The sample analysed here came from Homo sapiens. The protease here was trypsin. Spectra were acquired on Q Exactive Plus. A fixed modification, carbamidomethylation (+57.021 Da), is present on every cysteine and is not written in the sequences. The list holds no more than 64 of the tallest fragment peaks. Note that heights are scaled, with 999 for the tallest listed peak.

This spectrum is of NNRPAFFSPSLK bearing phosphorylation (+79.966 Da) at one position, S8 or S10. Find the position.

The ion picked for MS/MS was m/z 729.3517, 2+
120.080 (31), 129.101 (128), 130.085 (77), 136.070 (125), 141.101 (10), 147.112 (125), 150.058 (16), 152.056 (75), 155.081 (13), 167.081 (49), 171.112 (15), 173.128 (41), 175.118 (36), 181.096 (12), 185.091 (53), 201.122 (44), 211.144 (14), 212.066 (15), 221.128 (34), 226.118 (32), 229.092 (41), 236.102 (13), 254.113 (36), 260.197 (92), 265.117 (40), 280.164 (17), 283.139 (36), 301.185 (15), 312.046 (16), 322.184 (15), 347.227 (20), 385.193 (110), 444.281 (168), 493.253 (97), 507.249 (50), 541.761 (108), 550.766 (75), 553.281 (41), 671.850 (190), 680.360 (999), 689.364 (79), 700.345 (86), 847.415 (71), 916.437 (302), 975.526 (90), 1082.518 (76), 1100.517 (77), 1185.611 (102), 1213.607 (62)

What is seen for y3 at 347.227 and y4 at 444.281 fits S8 and does not fit S10. S8 is the modified position, so the peptide reads NNRPAFFS(+79.97)PSLK.

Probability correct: 99%
Peak identities: {"680.360": "precursor-98^2+", "916.437": "b8-98", "444.281": "y4", "129.101": "y1-18", "147.112": "y1", "385.193": "b3", "260.197": "y2", "975.526": "y9-98", "700.345": "b6", "130.085": "y1-17", "1100.517": "b10-98", "550.766": "b10-98^2+", "847.415": "b7", "1213.607": "b11-98", "185.091": "int PS", "507.249": "b9-98^2+", "167.081": "int PS-18", "201.122": "int SL", "553.281": "b5", "229.092": "b2", "173.128": "int SL-28", "120.080": "Imm-F", "347.227": "y3", "212.066": "b2-17"}